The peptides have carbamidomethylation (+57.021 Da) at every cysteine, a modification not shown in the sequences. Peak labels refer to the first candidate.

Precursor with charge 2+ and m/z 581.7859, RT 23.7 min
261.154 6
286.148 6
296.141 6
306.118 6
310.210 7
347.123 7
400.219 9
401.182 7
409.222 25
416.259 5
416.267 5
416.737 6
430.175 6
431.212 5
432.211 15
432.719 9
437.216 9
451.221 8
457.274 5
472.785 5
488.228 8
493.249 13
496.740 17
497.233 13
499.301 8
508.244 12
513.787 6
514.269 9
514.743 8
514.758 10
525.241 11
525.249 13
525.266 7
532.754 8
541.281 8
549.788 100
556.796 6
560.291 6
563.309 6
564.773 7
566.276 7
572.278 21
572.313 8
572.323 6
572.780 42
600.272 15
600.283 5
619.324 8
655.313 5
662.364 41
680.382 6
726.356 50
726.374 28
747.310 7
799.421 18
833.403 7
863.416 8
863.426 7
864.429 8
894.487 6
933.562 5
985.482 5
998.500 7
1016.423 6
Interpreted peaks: 549.788 [parent-CH4SO++], 726.356 [y5], 572.780 [parent-H2O++], 662.364 [y5-CH4SO], 572.278 [a5], 799.421 [y6-CH4SO], 496.740 [y7++], 432.211 [y6++], 525.249 [y8++], 437.216 [b4], 863.416 [y6], 488.228 [y7-NH3++], 747.310 [b6], 286.148 [y2-NH3], 416.259 [y3], 600.283 [b5], 985.482 [y8-CH4SO]
Best match: LGEHYM[Oxidation]LQR, probability 99%
Mods: oxidation on M6
Chemical formula: C50H79N15O15S
Matched intensity: 49%
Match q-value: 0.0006
Neutral mass: 1161.557 Da

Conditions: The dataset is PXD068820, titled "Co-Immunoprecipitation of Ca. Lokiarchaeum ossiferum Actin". The biological material was derived from Candidatus Lokiarchaeum ossiferum. Sample conditions: material: formaldehyde-crosslinked cell lysate; treatment: anti-Lokiactin antibody pull-down; extract: immunoprecipitation, on-bead digest. Protease: trypsin. The experiment used timsTOF HT as its mass spectrometer.